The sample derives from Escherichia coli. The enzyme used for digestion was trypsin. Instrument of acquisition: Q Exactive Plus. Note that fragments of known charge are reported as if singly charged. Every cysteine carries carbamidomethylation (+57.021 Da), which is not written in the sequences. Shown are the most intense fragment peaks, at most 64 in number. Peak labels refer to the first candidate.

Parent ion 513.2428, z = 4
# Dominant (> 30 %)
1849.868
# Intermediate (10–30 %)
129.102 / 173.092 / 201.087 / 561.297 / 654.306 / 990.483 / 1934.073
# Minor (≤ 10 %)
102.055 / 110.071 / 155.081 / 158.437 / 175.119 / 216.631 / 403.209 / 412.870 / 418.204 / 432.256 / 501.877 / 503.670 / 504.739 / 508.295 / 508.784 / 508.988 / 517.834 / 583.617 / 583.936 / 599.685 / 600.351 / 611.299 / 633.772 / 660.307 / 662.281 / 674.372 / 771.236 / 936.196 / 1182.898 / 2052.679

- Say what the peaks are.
  imm E: 102.055
a2: 173.092
y1: 175.119
b2: 201.087
y3^2+: 216.631
y3: 432.256
parent-NH3^4+: 508.988
y4: 561.297
y14^3+: 583.617
y16^3+: 660.307
y8: 990.483
y15: 1849.868

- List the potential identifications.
  1) AETQERVMDSNDLEKER 0.99

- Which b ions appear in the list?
  b2.

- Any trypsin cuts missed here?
  2 skipped, after R6 and K15.